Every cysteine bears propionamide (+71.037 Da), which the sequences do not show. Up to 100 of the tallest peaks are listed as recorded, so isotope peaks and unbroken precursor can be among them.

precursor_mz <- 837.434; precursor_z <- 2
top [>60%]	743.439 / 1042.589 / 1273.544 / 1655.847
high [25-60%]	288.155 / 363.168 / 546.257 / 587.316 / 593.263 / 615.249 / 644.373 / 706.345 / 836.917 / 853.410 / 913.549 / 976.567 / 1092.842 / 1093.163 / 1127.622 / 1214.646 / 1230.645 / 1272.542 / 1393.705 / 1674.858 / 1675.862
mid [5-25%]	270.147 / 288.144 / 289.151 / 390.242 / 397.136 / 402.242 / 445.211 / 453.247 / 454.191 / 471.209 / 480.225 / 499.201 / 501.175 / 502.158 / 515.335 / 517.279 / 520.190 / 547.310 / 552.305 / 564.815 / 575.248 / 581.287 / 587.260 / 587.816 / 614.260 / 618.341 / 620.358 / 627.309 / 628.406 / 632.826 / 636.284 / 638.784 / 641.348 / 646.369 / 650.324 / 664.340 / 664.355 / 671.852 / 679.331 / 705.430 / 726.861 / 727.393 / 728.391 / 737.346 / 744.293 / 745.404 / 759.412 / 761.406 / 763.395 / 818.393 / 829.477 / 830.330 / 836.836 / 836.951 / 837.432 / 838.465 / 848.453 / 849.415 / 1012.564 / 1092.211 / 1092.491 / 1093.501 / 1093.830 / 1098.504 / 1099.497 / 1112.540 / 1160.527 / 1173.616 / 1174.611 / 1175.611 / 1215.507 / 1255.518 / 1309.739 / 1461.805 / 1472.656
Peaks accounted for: 402.242 is y3 +LNR, 515.335 is y4 +L, 644.373 is y5 +E, 743.439 is y6 +V, 913.549 is y8 +GL, 1042.589 is y9 +E, 501.175 is b4-H2O, 502.158 is b4-NH3, 614.260 is b5-H2O, 615.249 is b5-NH3, 744.293 is b6-NH3, 837.432 is precursor 2+
Top hit: QTCDIEGLVELLNR, 90%
Modified residues: only the fixed ones
Monoisotopic mass: 1672.8454 Da
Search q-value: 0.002
Protein match: Regulator of G-protein signaling 14 (RGS14, O43566)
Organism: Homo sapiens
Likely interfering peptide: SLSLCNMFLDEMAK (2+, m/z 836.89): 288.155 is b3, 593.263 is y5, 706.345 is y6, 853.410 is y7, 1098.504 is y9, 1272.542 is y10, 1472.656 is y12

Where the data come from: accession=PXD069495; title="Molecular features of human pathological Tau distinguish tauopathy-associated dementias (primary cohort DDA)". The sample was sourced from Homo sapiens. The sample: material: cerebral cortex; clinical group: chronic traumatic encephalopathy; extract: sarkosyl-insoluble fraction. Peptides were produced with trypsin as the protease. Instrument used: timsTOF Pro.